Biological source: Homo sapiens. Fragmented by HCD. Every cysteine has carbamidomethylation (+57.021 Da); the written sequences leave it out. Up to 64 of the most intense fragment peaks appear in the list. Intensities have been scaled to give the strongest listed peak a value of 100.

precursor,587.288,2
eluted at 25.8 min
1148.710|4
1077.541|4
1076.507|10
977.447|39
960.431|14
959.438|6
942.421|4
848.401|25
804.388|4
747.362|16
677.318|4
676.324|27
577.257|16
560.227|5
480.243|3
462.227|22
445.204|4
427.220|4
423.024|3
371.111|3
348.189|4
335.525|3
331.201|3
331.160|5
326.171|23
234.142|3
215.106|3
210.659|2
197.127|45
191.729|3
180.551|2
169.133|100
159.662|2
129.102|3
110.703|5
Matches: {"PVETAVDNNSK": "99%"}
Mods: none; Formula: C48H80N14O20; Calculated mass: 1172.5673 Da; Intensity explained: 89%; Protein match: Anamorsin (CIAPIN1, Q6FI81); Stretches of unproven order: S10-K11
Marked peaks: y2 = 234.142 | y3 = 348.189 | y4 = 462.227 | y5 = 577.257 | y6 = 676.324 | y7 = 747.362 | y8 = 848.401 | y9 = 977.447 | y10 = 1076.507 | b2 = 197.127 | b3 = 326.171 | b4 = 427.220 | y1-H2O = 129.102 | y3-NH3 = 331.160 | y4-NH3 = 445.204 | y5-NH3 = 560.227 | y9-H2O = 959.438 | y9-NH3 = 960.431 | b5-H2O = 480.243 | a2 = 169.133